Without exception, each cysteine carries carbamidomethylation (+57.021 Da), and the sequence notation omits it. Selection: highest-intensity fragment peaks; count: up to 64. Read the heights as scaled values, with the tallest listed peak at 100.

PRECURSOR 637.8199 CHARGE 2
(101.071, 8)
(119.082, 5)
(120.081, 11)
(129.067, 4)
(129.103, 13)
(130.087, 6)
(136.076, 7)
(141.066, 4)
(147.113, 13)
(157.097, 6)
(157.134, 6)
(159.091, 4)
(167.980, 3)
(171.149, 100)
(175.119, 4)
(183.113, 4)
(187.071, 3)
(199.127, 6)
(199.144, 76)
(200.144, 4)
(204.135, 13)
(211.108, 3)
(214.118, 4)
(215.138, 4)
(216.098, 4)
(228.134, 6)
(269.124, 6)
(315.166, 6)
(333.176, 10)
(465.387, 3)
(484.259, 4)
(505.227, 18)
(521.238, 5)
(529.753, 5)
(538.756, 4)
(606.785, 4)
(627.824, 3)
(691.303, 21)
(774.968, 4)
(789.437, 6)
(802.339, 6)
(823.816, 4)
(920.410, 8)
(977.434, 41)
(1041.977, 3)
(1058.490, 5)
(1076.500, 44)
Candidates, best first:
1. VVVGTQWGDEGK 99%
Molecular formula: C56H87N15O19; Calculated monoisotopic mass: 1273.6303 Da; Precursor mass error: -3.9 ppm; Cleavages seen: 8 of 11; Observed mass: 1273.625 Da; Specificity: one end was not made by the enzyme; Stretches of unproven order: T5-Q6, G8-D9
Peaks accounted for: 171.149 is a2, 199.144 is b2, 1076.500 is y10, 977.434 is y9, 691.303 is y6, 505.227 is y5, 147.113 is y1, 204.135 is y2, 129.103 is y1-H2O, 333.176 is y3, 920.410 is y8, 101.071 is imm Q, 157.097 is int VG, 315.166 is y3-H2O, 130.087 is y1-NH3, 802.339 is y7-NH3, 1058.490 is y10-H2O, 529.753 is y10-H2O++, 159.091 is imm W, 538.756 is y10++, 187.071 is int EG

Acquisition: Protease: trypsin. MS/MS on Q Exactive HF, fragmentation by HCD.